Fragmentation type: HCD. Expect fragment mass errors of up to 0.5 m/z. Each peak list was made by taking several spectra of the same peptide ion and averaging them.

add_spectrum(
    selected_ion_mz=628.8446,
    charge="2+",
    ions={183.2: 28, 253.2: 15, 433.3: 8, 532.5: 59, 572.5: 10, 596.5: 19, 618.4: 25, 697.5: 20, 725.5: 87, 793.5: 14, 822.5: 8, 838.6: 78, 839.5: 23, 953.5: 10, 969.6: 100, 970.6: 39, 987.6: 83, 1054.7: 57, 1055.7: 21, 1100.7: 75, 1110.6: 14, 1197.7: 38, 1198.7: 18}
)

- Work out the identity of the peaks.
  532.5 (y4) | 987.6 (y7) | 1100.7 (y8) | 433.3 (b3) | 596.5 (b4) | 725.5 (b5) | 838.6 (b6) | 969.6 (b7) | 253.2 (b2-NH3) | 697.5 (a5) | 1054.7 (a8) | 839.5 (b6 M+1) | 970.6 (b7 M+1)

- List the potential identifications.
  * RIYYELMIR, 99%

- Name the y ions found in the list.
  y4, y7 and y8.

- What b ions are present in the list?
  b3, b4, b5, b6 and b7.

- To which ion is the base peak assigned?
  The annotation at m/z 969.6 is b7, which stands for the first 7 residues (RIYYELM), charge 1+.